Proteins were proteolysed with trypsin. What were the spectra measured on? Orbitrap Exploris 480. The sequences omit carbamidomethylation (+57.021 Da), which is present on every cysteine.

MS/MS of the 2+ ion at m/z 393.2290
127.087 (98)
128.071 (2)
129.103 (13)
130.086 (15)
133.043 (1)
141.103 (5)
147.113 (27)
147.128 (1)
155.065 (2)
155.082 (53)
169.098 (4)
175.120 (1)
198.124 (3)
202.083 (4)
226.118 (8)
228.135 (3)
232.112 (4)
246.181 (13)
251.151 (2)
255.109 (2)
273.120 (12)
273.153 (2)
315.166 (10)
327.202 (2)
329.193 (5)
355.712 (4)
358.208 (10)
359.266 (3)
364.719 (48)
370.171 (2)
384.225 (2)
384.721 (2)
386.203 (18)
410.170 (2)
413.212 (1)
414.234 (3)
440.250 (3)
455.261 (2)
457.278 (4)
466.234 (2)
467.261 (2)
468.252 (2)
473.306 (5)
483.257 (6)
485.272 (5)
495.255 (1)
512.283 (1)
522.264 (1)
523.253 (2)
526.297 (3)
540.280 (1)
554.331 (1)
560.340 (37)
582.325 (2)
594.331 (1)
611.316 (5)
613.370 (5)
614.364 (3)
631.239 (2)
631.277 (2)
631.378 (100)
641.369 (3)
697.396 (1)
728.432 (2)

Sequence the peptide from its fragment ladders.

The precursor ion (m/z 393.2290, charge 2+) has a neutral mass of 784.443 Da.

In the y series, reading runs from the C-terminus and begins at water plus a proton (19.018):
y1 147.113: +128.095 = K
y2 246.181: +99.068 = V
y3 359.266: +113.085 = L/I
y4 473.306: +114.040 = N
y5 560.340: +87.034 = S
y6 631.378: +71.038 = A
y7 728.432: +97.054 = P
Subtracting the last y ion from MH+: 57.02 = G

b-ion series, N-terminus onward, starting at 1.007 (a proton):
b2 155.082: +154.075 = a mass that would fit G + P
b3 226.118: +71.036 = A
b(n) 540.280: +314.162 = a mass that would fit K + W
Last b ion to MH+ minus water: 227.16 = a mass that would fit K + V

The matched peptide is GPASNLVK, calculated mass 784.444 Da. Caveat: nothing in these steps tells L from I.

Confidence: very high, 99%
Ion assignments: a2 at 127.087 | y1-H2O at 129.103 | y1-NH3 at 130.086 | internal PA-CO at 141.103 | y1 at 147.113 | b2 at 155.082 | internal PA at 169.098 | a3 at 198.124 | internal SN at 202.083 | b3 at 226.118 | internal NL at 228.135 | y2 at 246.181 | internal ASN-H2O at 255.109 | internal ASN at 273.120 | internal SNL at 315.166 | internal NLV at 327.202 | y7-H2O++ at 355.712 | y3 at 359.266 | y7++ at 364.719 | internal PASN at 370.171 | parent-H2O++ at 384.225 | parent-NH3++ at 384.721 | internal ASNL at 386.203 | b5-NH3 at 410.170 | internal SNLV at 414.234 | y4 at 473.306 | internal PASNL at 483.257 | a6 at 512.283 | b6-H2O at 522.264 | b6-NH3 at 523.253 | b6 at 540.280 | y5 at 560.340 | internal PASNLV at 582.325 | y6-H2O at 613.370 | y6 at 631.378 | y7 at 728.432